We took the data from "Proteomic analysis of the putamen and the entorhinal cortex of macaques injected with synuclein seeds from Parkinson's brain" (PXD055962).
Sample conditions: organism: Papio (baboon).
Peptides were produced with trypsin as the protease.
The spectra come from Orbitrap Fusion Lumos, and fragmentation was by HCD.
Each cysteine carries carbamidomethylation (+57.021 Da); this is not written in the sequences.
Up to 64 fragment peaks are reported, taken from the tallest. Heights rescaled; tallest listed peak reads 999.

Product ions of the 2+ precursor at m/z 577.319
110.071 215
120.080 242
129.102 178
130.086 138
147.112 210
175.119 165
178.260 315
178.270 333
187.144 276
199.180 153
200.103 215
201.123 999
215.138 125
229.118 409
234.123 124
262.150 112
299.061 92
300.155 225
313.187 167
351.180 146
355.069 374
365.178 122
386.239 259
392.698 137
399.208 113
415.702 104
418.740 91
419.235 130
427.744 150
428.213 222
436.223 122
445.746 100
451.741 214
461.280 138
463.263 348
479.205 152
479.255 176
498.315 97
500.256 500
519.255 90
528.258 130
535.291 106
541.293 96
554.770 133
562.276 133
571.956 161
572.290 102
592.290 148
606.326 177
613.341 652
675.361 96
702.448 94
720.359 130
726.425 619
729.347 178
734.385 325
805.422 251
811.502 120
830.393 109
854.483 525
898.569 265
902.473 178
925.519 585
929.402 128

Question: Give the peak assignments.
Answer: {"110.071": "immonium H", "175.119": "y(1)", "187.144": "int LT-CO", "200.103": "int AQ", "201.123": "a(2)", "215.138": "int LT", "229.118": "b(2)", "262.150": "y(2)", "300.155": "b(3)", "313.187": "int IAQ", "399.208": "y(3)", "418.740": "y(7)-H2O^2+", "419.235": "y(7)-NH3^2+", "427.744": "y(7)^2+", "428.213": "b(4)", "463.263": "y(8)^2+", "500.256": "y(4)", "541.293": "b(5)", "613.341": "y(5)", "726.425": "y(6)", "854.483": "y(7)", "925.519": "y(8)"}

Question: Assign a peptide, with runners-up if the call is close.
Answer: DIAQLLTHSR
Conf.: 99%
Runners-up: none close

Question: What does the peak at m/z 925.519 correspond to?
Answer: m/z 925.519 = y(8); the last 8 residues (AQLLTHSR), charge 1+.

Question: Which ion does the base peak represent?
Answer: The annotation at m/z 201.123 is a(2), which stands for the first 2 residues (DI), charge 1+, minus CO.